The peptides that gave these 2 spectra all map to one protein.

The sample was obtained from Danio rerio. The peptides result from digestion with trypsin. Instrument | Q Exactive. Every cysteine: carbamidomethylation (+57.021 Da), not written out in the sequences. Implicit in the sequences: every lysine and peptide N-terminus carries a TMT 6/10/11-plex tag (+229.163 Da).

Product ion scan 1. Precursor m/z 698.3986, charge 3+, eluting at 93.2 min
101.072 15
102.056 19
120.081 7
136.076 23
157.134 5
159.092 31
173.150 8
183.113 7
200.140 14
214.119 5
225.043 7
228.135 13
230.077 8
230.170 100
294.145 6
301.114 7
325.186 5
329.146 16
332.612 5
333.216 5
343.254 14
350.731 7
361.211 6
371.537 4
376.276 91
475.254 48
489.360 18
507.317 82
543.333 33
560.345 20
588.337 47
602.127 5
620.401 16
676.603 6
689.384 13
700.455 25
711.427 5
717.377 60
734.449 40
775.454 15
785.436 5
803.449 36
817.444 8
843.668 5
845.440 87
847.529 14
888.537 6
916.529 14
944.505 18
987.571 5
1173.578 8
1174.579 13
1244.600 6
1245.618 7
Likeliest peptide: IAEPYIAWGYPNLK
Estimated probability: 99%
Matched peaks:
101.072 15 n/a
102.056 19 immonium E
120.081 7 n/a
136.076 23 immonium Y
157.134 5 n/a
159.092 31 immonium W
173.150 8 n/a
183.113 7 n/a
200.140 14 n/a
214.119 5 n/a
225.043 7 n/a
228.135 13 n/a
230.077 8 n/a
230.170 100 tag ion
294.145 6 n/a
301.114 7 n/a
325.186 5 internal-PNL
329.146 16 n/a
332.612 5 n/a
333.216 5 n/a
343.254 14 b1+
350.731 7 y4++
361.211 6 n/a
371.537 4 n/a
376.276 91 y1+
475.254 48 n/a
489.360 18 y2+
507.317 82 n/a
543.333 33 b3+
560.345 20 n/a
588.337 47 n/a
602.127 5 n/a
620.401 16 n/a
676.603 6 n/a
689.384 13 n/a
700.455 25 y4+
711.427 5 n/a
717.377 60 n/a
734.449 40 n/a
775.454 15 a5+
785.436 5 b5-H2O+
803.449 36 b5+
817.444 8 n/a
843.668 5 n/a
845.440 87 n/a
847.529 14 n/a
888.537 6 a6+
916.529 14 b6+
944.505 18 n/a
987.571 5 b7+
1173.578 8 n/a
1174.579 13 n/a
1244.600 6 n/a
1245.618 7 n/a
Further peaks fit a co-eluting peptide: MNLEQVNDAINLMK, charge 3, m/z 697.71; its peaks: b2+ 475.25, y2+ 507.32, b3+ 588.34, y3+ 620.40, b4+ 717.38, b5+ 845.44, y5+ 847.53, b6+ 944.51, b8+ 1173.58

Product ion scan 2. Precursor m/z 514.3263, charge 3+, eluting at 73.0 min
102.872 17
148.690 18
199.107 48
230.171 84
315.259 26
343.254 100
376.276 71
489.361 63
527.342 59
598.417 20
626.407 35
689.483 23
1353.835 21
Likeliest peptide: IPSVPESLLK
Estimated probability: 99%
Matched peaks:
102.872 17 n/a
148.690 18 n/a
199.107 48 n/a
230.171 84 tag ion
315.259 26 a1+
343.254 100 b1+
376.276 71 y1+
489.361 63 y2+
527.342 59 b3+
598.417 20 a4+
626.407 35 b4+
689.483 23 y4+
1353.835 21 n/a

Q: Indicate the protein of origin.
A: Large ribosomal subunit protein uL30 (rpl7, Q6Q417).

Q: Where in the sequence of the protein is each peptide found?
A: IPSVPESLLK (9-18), IAEPYIAWGYPNLK (133-146).

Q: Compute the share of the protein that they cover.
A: The sequence coverage is 24 of 246 residues, equal to 10%.